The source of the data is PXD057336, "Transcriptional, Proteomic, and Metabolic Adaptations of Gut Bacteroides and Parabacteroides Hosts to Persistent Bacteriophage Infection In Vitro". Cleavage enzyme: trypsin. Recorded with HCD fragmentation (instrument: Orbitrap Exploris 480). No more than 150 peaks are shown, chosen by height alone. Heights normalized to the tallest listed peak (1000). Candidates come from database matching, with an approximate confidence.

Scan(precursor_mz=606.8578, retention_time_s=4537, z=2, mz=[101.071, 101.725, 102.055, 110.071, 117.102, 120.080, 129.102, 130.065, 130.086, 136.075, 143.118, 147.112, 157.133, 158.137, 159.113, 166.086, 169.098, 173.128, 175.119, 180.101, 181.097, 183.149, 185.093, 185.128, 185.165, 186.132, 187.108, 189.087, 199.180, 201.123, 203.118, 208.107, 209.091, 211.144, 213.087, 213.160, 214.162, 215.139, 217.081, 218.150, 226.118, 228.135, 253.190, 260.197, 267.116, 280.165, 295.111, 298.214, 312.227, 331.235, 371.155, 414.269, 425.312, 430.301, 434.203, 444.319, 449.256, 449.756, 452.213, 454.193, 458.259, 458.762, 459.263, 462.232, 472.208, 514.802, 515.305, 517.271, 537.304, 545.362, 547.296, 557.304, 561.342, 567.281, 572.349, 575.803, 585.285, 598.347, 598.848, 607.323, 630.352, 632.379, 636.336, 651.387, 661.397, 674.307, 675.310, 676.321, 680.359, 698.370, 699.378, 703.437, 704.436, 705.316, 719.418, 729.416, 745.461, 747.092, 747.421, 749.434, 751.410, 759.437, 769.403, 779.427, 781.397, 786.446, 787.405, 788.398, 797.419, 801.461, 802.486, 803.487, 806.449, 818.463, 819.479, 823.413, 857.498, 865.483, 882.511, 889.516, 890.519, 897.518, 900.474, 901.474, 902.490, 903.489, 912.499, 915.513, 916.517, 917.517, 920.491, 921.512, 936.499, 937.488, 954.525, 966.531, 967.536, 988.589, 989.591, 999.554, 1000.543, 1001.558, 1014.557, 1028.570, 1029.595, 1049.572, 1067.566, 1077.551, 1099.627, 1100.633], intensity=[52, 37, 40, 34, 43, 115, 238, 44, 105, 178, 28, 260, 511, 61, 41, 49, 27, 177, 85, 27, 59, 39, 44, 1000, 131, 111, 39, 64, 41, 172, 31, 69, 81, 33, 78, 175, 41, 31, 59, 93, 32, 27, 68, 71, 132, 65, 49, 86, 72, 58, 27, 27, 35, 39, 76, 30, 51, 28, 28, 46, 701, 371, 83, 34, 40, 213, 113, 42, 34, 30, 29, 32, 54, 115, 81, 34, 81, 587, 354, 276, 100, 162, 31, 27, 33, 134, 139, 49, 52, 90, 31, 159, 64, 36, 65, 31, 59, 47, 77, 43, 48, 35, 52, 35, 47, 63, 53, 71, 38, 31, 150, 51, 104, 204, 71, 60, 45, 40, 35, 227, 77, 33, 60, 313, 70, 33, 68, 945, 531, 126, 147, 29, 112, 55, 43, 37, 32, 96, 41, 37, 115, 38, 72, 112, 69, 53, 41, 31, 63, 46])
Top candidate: LALPDSATIIAK
Conf.: very likely
Matched intensity: 51%
Bonds covered: 10 of 11
Taxon: Bacteroides intestinalis
Explained peaks: 129.102 -> y1-H2O, 130.086 -> y1-NH3, 147.112 -> y1, 157.133 -> a2, 158.137 -> a2 iso1, 183.149 -> internal LP-CO, 185.093 -> internal PD-CO, 185.128 -> b2, 186.132 -> b2 iso1, 201.123 -> y2-NH3, 211.144 -> internal LP, 213.087 -> internal PD, 215.139 -> internal TI, 218.150 -> y2, 298.214 -> b3, 331.235 -> y3, 371.155 -> internal PDSA, 444.319 -> y4, 449.256 -> y9-H2O^2, 449.756 -> y9-H2O^2 iso1, 458.259 -> y9^2, 458.762 -> y9^2 iso1, 459.263 -> y9^2 iso2, 514.802 -> y10^2, 515.305 -> y10^2 iso1, 545.362 -> y5, 585.285 -> internal PDSATI, 598.347 -> precursor-NH3^2, 598.848 -> precursor-NH3^2 iso1, 703.437 -> y7, 704.436 -> y7 iso1, 769.403 -> b8, 818.463 -> y8, 915.513 -> y9, 916.517 -> y9 iso1, 917.517 -> y9 iso2, 1099.627 -> y11, 1100.633 -> y11 iso1
Likely interfering peptide: M[Oxidation]FNSFGNILR [z=2] - 175.119 -> y1, 295.111 -> b2, 572.349 -> y5, 719.418 -> y6, 806.449 -> y7, 920.491 -> y8, 1067.566 -> y9